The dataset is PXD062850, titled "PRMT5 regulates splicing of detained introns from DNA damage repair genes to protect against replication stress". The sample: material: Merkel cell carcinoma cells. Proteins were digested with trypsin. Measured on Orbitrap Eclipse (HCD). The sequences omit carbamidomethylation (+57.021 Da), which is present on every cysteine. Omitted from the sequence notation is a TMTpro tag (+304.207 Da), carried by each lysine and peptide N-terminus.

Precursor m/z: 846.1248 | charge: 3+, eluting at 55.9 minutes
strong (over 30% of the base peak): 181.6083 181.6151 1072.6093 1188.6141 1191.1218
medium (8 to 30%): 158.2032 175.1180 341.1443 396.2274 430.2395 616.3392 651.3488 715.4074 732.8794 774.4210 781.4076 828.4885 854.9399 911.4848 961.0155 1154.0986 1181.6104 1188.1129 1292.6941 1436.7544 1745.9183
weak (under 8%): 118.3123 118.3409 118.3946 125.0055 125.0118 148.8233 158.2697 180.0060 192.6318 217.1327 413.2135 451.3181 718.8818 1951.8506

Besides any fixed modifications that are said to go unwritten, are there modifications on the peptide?
None.

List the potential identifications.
{"GLCRPENIGYPFLVSVPASR": 0.99}

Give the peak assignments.
175.1180 y1, 430.2395 y4, 616.3392 y6, 715.4074 y7, 828.4885 y8, 1072.6093 y10, 1292.6941 y12, 1745.9183 y16, 396.2274 b4 2+, 651.3488 b9 2+, 732.8794 b10 2+, 781.4076 b11 2+, 854.9399 b12 2+, 911.4848 b13 2+, 961.0155 b14 2+, 413.2135 y4-NH3, 774.4210 b4-NH3, 341.1443 int. PEN

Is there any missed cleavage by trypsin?
No.

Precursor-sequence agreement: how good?
Compared with the calculated m/z (846.1270), the error amounts to -2.6 ppm.

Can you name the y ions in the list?
y1, y4, y6, y7, y8, y10, y12 and y16.

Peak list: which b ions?
b4, b9, b10, b11, b12, b13 and b14.